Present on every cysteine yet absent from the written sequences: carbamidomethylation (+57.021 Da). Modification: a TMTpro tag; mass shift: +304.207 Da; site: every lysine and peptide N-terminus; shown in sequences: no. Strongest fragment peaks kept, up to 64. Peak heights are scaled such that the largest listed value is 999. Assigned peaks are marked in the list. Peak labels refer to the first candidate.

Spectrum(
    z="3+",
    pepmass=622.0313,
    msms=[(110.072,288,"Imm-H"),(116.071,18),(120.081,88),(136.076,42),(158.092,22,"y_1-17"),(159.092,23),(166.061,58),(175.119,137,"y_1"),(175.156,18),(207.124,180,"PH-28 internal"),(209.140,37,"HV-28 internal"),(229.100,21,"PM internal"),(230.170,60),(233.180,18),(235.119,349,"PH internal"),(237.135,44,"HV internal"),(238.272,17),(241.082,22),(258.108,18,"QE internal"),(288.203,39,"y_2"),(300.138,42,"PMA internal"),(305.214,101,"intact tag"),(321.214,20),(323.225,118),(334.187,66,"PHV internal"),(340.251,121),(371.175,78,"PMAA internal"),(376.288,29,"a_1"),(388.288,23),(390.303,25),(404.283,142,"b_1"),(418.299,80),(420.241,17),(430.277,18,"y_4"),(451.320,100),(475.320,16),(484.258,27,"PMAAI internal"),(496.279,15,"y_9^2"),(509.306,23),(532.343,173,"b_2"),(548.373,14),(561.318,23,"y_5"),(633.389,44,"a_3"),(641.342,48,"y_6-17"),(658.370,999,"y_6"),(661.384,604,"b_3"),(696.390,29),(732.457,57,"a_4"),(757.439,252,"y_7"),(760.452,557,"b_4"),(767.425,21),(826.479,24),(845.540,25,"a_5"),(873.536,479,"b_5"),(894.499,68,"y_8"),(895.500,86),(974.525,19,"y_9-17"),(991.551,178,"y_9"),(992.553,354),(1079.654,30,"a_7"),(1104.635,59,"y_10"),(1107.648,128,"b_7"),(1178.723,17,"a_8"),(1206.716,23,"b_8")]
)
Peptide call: VQEVLPHVPMAAIR
Confidence in the match: very high
Elemental formula: C78[13C]7H143N21[15N]2O21S
Theoretical neutral mass: 1863.0725 Da
Error: -0.2 ppm
Share of listed intensity explained: 79%
Cleavages seen: 12 of 13
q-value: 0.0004
From protein: Lipid droplet-regulating VLDL assembly factor AUP1 (AUP1, A0A9F2R9V1)
Protein positions: 142-155
Protein's organism: Python bivittatus

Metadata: The specimen is from Python bivittatus. The proteins underwent trypsin digestion. Mass spectrometer: Q Exactive HF-X. Fragment peaks have been charge-reduced to 1+ wherever their charge could be determined.